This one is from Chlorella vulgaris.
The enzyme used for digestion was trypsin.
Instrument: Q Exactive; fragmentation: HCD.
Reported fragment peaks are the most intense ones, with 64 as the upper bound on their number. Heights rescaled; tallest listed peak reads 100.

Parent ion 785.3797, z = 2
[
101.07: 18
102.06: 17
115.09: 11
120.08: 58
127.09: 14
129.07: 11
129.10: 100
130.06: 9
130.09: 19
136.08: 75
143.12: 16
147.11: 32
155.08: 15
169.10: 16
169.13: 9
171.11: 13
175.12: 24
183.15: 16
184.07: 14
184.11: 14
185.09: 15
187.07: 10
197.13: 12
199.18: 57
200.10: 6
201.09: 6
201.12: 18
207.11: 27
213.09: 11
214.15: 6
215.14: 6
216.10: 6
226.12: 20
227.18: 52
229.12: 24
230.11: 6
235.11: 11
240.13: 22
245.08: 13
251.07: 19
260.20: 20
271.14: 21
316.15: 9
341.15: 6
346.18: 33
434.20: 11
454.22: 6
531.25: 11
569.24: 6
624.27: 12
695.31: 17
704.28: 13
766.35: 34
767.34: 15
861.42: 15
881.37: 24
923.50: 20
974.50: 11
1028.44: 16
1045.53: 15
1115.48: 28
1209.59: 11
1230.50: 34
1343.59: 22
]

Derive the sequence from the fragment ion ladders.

The 2+ precursor ion, m/z 785.3797, has neutral mass 1568.745 Da.

y series, C-terminal residue first, counted from water plus a proton (19.018):
y1 175.12: +156.10 = R
y3 346.18: +171.06 = a gap that fits G + N (order open)
y5 624.27: +278.09 = a gap that fits D + Y, or F + M, or M + M(+15.99) (order open)
y6 695.31: +71.04 = A
y7 766.35: +71.04 = A
y8 881.37: +115.02 = D
y9 1028.44: +147.07 = F
y10 1115.48: +87.04 = S
y11 1230.50: +115.02 = D
y12 1343.59: +113.09 = L/I
The gap from the last y ion to the whole peptide (MH+) is 226.16, which corresponds to a mass that would fit L/I + L/I

That gives {226.16}LDSFDAA{278.09}{171.06}R; these steps do not settle the rest. L = Leu or Ile.

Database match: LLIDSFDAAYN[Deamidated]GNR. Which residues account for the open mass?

LL weighs 226.168, for the gap of 226.16.
YN[Deamidated] weighs 278.090, for the gap of 278.09.
GN weighs 171.064, for the gap of 171.06.
Its calculated mass is 1568.747 Da, and the precursor gives 1568.745.

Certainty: 95%
Fragment assignments:
136.08,imm Y
120.08,imm F
199.18,a2
227.18,b2
1230.50,y11
766.35,y7
346.18,y3
1115.48,y10
175.12,y1
881.37,y8
1343.59,y12
695.31,y6
1028.44,y9
624.27,y5
316.15,internal IDS